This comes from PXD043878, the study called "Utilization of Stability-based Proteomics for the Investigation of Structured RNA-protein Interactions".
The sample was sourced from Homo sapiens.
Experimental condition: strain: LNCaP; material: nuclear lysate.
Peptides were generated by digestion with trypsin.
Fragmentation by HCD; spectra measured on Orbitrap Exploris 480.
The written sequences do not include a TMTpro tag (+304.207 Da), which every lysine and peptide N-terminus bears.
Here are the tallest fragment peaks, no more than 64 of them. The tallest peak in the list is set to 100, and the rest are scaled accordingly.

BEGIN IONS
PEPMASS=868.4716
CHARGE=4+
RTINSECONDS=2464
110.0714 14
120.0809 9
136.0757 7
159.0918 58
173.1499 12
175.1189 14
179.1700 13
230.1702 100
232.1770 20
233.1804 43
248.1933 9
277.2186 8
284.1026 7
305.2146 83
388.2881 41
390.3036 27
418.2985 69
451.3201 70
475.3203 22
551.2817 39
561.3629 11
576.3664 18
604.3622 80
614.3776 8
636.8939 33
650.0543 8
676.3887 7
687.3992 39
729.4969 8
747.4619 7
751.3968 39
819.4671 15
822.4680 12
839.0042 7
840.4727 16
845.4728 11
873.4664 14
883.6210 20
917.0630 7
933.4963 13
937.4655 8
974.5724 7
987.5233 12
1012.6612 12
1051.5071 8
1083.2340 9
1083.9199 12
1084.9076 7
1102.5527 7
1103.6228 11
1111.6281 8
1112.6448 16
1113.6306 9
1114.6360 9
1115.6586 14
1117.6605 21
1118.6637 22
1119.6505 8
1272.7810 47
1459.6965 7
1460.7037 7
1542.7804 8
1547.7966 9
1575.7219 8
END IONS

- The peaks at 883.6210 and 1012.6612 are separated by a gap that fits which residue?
  Peak-to-peak difference 129.0402; matches glutamate (E), residue mass 129.0426.

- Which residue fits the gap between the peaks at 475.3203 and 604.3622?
  Spacing 129.0419 -> glutamate (E), residue mass 129.0426.

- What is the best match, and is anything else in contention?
  LGEM(ox)WNNTAADDKQPYEKK
Match probability: 99%
Also possible: none

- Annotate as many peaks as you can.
  y1 +K 451.3201 | y2 +K 883.6210 | y3 +E 1012.6612 | y5 +PY 1272.7810 | y5 2+ 636.8939 | y8 3+ +DKQ 650.0543 | y14 3+ 845.4728 | b1 +L 418.2985 | b2 +G 475.3203 | b3 +E 604.3622 | b4 +M(ox) 751.3968 | b4-CH4SO 687.3992 | b6-CH4SO 987.5233 | a1 390.3036 | a3 576.3664 | internal-PYEK 822.4680 | imm. Y 136.0757 | imm. W 159.0918 | intact tag 305.2146